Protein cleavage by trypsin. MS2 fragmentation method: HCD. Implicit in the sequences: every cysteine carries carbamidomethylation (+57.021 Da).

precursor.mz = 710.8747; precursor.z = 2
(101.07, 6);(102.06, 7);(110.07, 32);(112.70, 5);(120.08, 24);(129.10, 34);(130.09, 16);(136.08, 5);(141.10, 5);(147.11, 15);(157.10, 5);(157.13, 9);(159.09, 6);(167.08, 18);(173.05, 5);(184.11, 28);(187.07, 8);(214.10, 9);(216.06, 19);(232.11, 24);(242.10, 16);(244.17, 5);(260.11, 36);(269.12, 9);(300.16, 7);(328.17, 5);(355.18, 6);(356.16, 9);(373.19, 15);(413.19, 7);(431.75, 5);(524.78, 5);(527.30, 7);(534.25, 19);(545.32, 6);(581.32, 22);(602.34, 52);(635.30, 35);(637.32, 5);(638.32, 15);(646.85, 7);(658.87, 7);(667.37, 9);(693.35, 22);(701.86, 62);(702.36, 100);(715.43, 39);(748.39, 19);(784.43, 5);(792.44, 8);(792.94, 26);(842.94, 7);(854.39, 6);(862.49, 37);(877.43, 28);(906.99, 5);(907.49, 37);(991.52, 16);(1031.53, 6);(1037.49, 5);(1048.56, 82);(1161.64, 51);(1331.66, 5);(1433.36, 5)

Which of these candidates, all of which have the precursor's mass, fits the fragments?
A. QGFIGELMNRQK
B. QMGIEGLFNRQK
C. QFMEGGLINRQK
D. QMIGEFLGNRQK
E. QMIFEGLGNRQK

Option D. Matching the b and y ions to the spectrum gives 3 for A, 9 for B, 3 for C, 14 for D and 11 for E.

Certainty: confident, 99%
Peak identities:
precursor-NH3^2	702.36
y9	1048.56
precursor-H2O^2	701.86
y5	602.34
y10	1161.64
y6	715.43
y7	862.49
b2	260.11
y1-H2O	129.10
a2	232.11
imm. F	120.08
y10^2	581.32
b2-H2O	242.10
y8	991.52
y1-NH3	130.09
b3	373.19
y1	147.11
b3-NH3	356.16
int GE	187.07
y11^2	646.85
b4-NH3	413.19
int IGE	300.16
imm. E	102.06
y4	545.32
y9-NH3	1031.53
a1	101.07
b3-H2O	355.18
y9^2	524.78
y7^2	431.75